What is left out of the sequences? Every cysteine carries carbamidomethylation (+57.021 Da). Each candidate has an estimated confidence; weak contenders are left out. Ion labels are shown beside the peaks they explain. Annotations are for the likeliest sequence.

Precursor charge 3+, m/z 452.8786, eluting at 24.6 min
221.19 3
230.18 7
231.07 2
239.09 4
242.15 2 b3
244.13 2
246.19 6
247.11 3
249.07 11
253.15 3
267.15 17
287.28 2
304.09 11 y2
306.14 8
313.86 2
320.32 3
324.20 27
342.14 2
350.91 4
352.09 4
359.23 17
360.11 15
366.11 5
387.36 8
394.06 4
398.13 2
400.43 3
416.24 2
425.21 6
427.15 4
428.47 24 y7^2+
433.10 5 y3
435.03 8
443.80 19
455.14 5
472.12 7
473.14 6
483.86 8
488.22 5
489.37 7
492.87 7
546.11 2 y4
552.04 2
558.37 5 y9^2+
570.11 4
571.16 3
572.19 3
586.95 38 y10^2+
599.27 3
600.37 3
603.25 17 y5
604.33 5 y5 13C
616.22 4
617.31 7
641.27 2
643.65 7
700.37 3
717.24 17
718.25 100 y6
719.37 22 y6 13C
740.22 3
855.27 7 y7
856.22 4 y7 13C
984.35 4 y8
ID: ALGMEHDGIEER (prob. 99%)
PTMs: none
Calculated mass: 1355.6140 Da
Mass error: +0.0 ppm
Source protein: Alpha-galactosidase (melA, O34645)
Taxon: Bacillus subtilis
Neutral mass: 1355.614 Da

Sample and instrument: Origin (species): Bacillus subtilis subsp. subtilis NCIB 3610 = ATCC 6051 = DSM 10. Time-resolved study of metabolic remodeling during pellicle biofilm development in Bacillus subtilis, combining metabolomics, transcriptomics and proteomics. Biofilm cells were sampled at time points from 8 to 32 hours of growth; these runs are proteomic analyses of late biofilm time points. The sample: strain: NCIB 3610; material: pellicle biofilm cells; time: 32 h. Digestion: trypsin. Fragmentation technique: HCD. The fragment scans are low resolution (about ±0.5 m/z).